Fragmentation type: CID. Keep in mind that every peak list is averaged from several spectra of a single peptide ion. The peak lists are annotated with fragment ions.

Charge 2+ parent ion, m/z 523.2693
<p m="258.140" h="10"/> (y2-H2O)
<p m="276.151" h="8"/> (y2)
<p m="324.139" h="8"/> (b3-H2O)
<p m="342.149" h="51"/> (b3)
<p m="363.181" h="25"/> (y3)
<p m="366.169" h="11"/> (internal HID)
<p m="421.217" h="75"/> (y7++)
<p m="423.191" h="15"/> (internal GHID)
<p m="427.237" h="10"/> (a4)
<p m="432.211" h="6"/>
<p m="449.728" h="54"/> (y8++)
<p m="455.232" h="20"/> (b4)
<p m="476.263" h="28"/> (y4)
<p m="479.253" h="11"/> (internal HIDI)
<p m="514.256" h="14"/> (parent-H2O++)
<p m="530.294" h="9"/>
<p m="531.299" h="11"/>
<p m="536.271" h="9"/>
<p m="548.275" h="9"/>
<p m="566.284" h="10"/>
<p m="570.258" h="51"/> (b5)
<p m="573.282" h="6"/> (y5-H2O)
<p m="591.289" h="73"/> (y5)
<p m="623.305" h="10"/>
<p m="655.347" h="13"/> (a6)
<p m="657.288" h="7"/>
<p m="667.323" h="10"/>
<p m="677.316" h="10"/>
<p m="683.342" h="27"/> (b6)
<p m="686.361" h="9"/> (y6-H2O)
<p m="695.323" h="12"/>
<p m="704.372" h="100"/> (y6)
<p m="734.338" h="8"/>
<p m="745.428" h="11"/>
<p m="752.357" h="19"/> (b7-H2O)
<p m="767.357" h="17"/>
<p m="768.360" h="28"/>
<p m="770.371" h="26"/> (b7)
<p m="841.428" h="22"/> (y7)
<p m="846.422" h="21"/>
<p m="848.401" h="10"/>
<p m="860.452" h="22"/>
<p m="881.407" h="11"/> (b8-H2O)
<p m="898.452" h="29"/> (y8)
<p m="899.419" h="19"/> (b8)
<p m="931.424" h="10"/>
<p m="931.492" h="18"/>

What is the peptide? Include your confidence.
FGHIDISEK (secure, 99%)

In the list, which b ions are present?
b3, b4, b5, b6, b7 and b8.

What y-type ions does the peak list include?
y2, y3, y4, y5, y6, y7 and y8.